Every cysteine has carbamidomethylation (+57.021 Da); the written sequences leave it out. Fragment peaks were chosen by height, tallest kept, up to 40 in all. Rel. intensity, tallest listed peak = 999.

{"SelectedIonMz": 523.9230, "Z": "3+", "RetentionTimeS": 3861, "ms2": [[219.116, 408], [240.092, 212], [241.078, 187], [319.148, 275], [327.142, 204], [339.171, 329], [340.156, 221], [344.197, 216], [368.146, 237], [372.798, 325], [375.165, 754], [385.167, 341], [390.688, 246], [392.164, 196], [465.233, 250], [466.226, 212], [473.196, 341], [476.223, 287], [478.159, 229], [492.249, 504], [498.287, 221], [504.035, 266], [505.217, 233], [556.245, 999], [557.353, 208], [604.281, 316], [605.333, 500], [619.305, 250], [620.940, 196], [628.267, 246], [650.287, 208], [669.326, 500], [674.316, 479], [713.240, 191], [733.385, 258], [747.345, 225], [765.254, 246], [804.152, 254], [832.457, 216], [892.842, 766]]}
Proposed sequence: M(+15.99)VQEVAVQLFM(+15.99)DK (85%)
Molecular formula: C68H112N16O22S2
Precursor error: -6.8 ppm
Bonds covered: 4 of 12
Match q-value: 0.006
Precursor neutral mass: 1568.747 Da
Residues whose order the peaks leave open: M1-Q3, E4-A6, V7-Q8, F10-K13
Peak labels: 219.12 = a_2 | 375.17 = b_3 | 390.69 = y_6-NH3^2 | 492.25 = y_4-CH4SO | 556.25 = y_4 | 605.33 = y_5-CH4SO | 669.33 = y_5 | 674.32 = b_6 | 733.39 = y_6-CH4SO | 832.46 = y_7-CH4SO

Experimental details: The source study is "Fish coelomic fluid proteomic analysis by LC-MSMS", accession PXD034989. Proteins were proteolysed with trypsin. Instrument for these spectra: timsTOF Pro.